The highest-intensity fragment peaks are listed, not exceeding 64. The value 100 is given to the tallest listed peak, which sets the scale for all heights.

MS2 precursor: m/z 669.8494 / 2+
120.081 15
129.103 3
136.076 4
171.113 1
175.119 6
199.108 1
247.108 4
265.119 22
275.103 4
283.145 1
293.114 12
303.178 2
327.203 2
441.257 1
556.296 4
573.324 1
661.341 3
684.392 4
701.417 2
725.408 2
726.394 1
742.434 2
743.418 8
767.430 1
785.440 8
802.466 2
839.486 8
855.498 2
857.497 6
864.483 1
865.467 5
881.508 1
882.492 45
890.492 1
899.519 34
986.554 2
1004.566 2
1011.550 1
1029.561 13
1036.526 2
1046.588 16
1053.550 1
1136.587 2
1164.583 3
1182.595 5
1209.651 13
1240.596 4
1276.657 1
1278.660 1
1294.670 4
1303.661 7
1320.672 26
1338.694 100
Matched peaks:
  120.08 F immonium
  136.08 Y immonium
  171.11 int(PT-CO)
  175.12 y1+
  199.11 int(PT)
  265.12 a2+
  275.10 b2-H2O+
  293.11 b2+
  303.18 y2+
  327.20 int(PTK)
  441.26 y7-H2O++
  556.30 y4-NH3+
  573.32 y4+
  661.34 precursor-NH3++
  684.39 y5-NH3+
  701.42 y5+
  725.41 int(PTKNRQ)
  785.44 y6-NH3+
  802.47 y6+
  881.51 y7-H2O+
  882.49 y7-NH3+
  899.52 y7+
  1029.56 y8-NH3+
  1036.53 b8+
  1046.59 y8+
  1136.59 a9+
  1164.58 b9+
  1209.65 y9+
  1338.69 precursor+
Possible identities:
1) EYFPTKNRQR, probability 0.99
Modified residues: none
Elemental formula: C59H91N19O17
Share of listed intensity explained: 77%
Protein match: Inactive glycosyltransferase 25 family member 3 (CERCAM, Q5T4B2)
Protein's organism: Homo sapiens

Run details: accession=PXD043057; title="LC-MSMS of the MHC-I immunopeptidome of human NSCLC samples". The sample was sourced from Homo sapiens. The sample: material: lung tumor tissue; clinical group: non-small cell lung carcinoma; extract: MHC class I immunoprecipitation (W6/32), eluted peptides. The experiment did not involve protease digestion of the sample. Recorded on orbitrap.